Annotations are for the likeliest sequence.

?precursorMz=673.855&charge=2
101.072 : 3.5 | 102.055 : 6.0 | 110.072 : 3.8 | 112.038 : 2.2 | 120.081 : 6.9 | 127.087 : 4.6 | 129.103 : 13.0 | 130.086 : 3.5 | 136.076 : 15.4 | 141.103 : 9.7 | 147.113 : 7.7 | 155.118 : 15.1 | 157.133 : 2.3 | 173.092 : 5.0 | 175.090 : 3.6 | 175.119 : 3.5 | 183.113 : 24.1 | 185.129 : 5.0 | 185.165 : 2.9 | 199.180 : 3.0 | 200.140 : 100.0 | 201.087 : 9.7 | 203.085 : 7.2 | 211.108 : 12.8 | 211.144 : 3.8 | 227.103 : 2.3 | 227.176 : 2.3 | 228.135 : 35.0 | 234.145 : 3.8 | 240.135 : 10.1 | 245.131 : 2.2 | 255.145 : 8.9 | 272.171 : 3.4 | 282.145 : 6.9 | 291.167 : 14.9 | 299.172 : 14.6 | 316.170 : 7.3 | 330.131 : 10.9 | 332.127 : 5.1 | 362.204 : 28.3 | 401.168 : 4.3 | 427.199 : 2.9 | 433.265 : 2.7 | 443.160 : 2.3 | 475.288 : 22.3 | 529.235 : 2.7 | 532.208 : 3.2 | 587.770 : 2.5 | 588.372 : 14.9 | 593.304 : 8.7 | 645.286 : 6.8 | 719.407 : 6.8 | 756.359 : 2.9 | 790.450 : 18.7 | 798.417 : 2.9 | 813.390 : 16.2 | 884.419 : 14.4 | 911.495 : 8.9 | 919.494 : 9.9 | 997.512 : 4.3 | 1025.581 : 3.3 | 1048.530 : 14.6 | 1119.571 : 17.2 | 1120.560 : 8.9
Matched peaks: 147.113 [y1], 234.145 [y2], 291.167 [y3], 362.204 [y4], 475.288 [y5], 588.372 [y6], 719.407 [y7], 790.450 [y8], 919.494 [y9], 1048.530 [y10], 1119.571 [y11], 228.135 [b2], 299.172 [b3], 129.103 [y1-H2O], 130.086 [y1-NH3], 211.108 [b2-NH3], 282.145 [b3-NH3], 200.140 [a2], 157.133 [int. LA-CO], 173.092 [int. AE-CO], 175.090 [int. AM-CO], 185.129 [int. LA], 199.180 [int. LL-CO], 201.087 [int. AE], 203.085 [int. AM], 227.176 [int. LL], 245.131 [int. ML], 316.170 [int. AML], 330.131 [int. AEE], 332.127 [int. EAM], 401.168 [int. AEEA], 102.055 [Imm-E]
Candidates:
1. NLAEEAMLLAGSK, 0.99
Mods: none
Formula: C57H99N15O20S
Calculated mass: 1345.6912 Da
Backbone bonds with an ion: 11 of 12
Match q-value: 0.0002
Protein match: Large ribosomal subunit protein uL16 (rplP, S6A980)
Residues: 112-124
Observed mass: 1345.695 Da
Residues whose order the peaks leave open: N1-L2

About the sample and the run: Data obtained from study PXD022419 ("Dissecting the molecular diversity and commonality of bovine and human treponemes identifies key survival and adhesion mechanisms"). The sample: organism: Treponema pedis; material: cell pellet. Digestion was done with trypsin. These spectra were measured on Q Exactive.